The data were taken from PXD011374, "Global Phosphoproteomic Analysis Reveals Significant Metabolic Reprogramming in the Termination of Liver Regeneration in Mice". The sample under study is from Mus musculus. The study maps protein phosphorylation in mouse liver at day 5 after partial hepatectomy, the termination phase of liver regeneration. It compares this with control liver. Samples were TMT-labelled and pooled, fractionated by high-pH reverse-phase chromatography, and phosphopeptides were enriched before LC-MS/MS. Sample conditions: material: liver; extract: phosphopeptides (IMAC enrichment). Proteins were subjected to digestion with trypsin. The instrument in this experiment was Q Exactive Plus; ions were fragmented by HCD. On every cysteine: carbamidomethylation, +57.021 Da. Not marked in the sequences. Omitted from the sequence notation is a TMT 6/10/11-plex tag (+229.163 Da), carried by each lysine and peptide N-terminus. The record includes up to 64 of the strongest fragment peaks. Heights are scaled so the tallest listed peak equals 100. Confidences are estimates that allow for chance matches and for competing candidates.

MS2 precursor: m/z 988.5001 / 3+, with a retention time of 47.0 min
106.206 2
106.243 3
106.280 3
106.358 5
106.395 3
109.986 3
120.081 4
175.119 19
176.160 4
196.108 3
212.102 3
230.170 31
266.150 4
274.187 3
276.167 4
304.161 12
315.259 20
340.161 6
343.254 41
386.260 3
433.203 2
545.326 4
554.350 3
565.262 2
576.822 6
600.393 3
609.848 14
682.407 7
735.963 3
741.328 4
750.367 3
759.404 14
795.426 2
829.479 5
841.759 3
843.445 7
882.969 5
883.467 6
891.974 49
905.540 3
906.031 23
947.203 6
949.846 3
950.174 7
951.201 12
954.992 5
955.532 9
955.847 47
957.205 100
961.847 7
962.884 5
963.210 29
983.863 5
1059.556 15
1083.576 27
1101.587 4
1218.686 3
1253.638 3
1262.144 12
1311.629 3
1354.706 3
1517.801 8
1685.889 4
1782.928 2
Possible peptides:
- IPNQFQGS(+79.97)PPAPSDESVKIEER (99%)
PTMs: phosphorylation on S8
Theoretical neutral mass: 2962.4843 Da
Explained intensity: 56%
Cleavages seen: 12 of 21
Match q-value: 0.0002
Protein: Heme-binding protein 1 (Hebp1, Q9R257)
Taxon: Mus musculus
Stretches of unproven order: P2-N3, Q6-S8, P10-A11, P12-D14, S16-I19
Peak assignments:
106.206 2 ?
106.243 3 ?
106.280 3 ?
106.358 5 ?
106.395 3 ?
109.986 3 ?
120.081 4 immonium F
175.119 19 y1
176.160 4 ?
196.108 3 ?
212.102 3 PN internal
230.170 31 whole tag
266.150 4 PPA internal
274.187 3 ?
276.167 4 ?
304.161 12 y2
315.259 20 a1
340.161 6 PNQ internal
343.254 41 b1
386.260 3 ?
433.203 2 y3
545.326 4 y7++
554.350 3 b3
565.262 2 PPAPSD internal
576.822 6 ?
600.393 3 KIE internal
609.848 14 y8++
682.407 7 b4
735.963 3 ?
741.328 4 ?
750.367 3 ?
759.404 14 y11++
795.426 2 ?
829.479 5 b5
841.759 3 ?
843.445 7 y13++
882.969 5 y14-H2O++
883.467 6 y14-NH3++
891.974 49 y14++
905.540 3 ?
906.031 23 ?
947.203 6 ?
949.846 3 ?
950.174 7 ?
951.201 12 ?
954.992 5 y16-H3PO4++
955.532 9 ?
955.847 47 parent-H3PO4+++
957.205 100 ?
961.847 7 ?
962.884 5 ?
963.210 29 ?
983.863 5 ?
1059.556 15 ?
1083.576 27 b8-H3PO4
1101.587 4 ?
1218.686 3 y8
1253.638 3 ?
1262.144 12 y21-H3PO4++
1311.629 3 ?
1354.706 3 ?
1517.801 8 y11
1685.889 4 y13
1782.928 2 y14